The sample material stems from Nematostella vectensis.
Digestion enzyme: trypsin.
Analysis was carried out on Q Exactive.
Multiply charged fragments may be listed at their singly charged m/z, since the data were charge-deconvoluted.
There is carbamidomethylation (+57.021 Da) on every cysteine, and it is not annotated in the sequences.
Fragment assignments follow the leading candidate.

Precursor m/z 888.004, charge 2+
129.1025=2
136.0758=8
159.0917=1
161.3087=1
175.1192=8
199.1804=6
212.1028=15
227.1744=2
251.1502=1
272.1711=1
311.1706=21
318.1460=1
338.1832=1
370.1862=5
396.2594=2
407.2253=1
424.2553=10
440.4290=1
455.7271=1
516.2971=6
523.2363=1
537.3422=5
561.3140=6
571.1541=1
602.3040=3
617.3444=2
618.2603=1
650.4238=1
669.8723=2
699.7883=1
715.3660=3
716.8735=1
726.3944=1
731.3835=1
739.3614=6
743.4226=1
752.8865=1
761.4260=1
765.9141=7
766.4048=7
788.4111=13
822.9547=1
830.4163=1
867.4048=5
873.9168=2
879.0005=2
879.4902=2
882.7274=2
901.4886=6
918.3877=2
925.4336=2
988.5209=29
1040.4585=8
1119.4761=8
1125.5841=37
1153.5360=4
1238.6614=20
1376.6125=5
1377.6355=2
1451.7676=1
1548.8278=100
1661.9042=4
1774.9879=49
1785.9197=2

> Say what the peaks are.
y1 (175.1192), y4 (516.2971), y5 (617.3444), y6 (731.3835), y7 (788.4111), y8 (901.4886), y9 (988.5209), y10 (1125.5841), y11 (1238.6614), y13 (1451.7676), y13++ (726.3944), y14 (1548.8278), y15 (1661.9042), b2 (227.1744), b5 (537.3422), b6 (650.4238), y14-H2O++ (765.9141), y14-NH3++ (766.4048), y15-NH3++ (822.9547), b13-H2O++ (669.8723), a2 (199.1804), precursor-H2O++ (879.0005), precursor-NH3++ (879.4902), precursor (1774.9879), internal PN (212.1028), internal LH (251.1502), internal PNV (311.1706), internal LHS (338.1832), internal LPNV (424.2553), internal PNVLH (561.3140)

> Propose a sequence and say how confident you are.
ILPNVLHSIGNTPMIR 0.99

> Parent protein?
cystathionine beta-synthase (NEMVEDRAFT_v1g165248, A7S1D2), residues 63 to 78.

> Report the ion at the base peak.
At m/z 1548.8278 the ion is y14, which denotes the last 14 residues (PNVLHSIGNTPMIR), charge 1+.

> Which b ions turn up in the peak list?
b2, b5 and b6.